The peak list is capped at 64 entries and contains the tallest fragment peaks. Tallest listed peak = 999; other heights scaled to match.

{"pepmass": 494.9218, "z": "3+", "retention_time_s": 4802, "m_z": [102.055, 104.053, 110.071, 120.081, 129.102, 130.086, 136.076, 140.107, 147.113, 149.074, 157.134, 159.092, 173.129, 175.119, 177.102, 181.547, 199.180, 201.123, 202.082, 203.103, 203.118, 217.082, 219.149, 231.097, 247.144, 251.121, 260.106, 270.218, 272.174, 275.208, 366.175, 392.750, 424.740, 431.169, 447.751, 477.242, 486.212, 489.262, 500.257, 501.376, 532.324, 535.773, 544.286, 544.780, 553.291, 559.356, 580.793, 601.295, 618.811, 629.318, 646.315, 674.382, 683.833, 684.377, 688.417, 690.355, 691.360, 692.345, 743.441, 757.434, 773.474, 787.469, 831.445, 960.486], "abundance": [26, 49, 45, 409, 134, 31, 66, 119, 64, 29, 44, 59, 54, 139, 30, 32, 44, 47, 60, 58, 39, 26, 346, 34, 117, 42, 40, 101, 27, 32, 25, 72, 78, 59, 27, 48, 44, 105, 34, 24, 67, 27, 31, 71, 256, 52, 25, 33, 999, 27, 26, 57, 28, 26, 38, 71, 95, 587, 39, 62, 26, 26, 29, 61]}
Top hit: VFMQEFK[Propionyl]EGRR
Posterior probability: 0.90
Mods: propionylation on K7 | Molecular formula: C66H103N19O18S | Calculated monoisotopic mass: 1481.7449 Da | Precursor error: -0.9 ppm | Explained intensity: 62% | Backbone bonds with an ion: 6 of 10 | Protein: Actin-related protein 2/3 complex subunit 2 (ARPC2, O15144) | Protein's organism: Homo sapiens
What each peak is: {"y(1)": 175.119, "y(6) 2+": 424.740, "y(7) 2+": 489.262, "y(8) 2+": 553.291, "y(9) 2+": 618.811, "y(10) 2+": 692.345, "b(2)": 247.144, "y(4)-NH3": 500.257, "y(5)-NH3": 684.377, "y(6)-NH3": 831.445, "y(7)-NH3": 960.486, "y(8)-H2O 2+": 544.286, "y(8)-NH3 2+": 544.780, "y(10)-NH3 2+": 683.833, "b(10)-NH3 2+": 646.315, "a(2)": 219.149, "MQ internal": 260.106, "Imm-E": 102.055, "Imm-M": 104.053, "Imm-F": 120.081}

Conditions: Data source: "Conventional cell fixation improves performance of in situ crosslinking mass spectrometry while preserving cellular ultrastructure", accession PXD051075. Species in the dataset: Escherichia coli and Homo sapiens. Proteolytic enzyme: trypsin. MS instrument: Orbitrap Eclipse | fragmentation: HCD.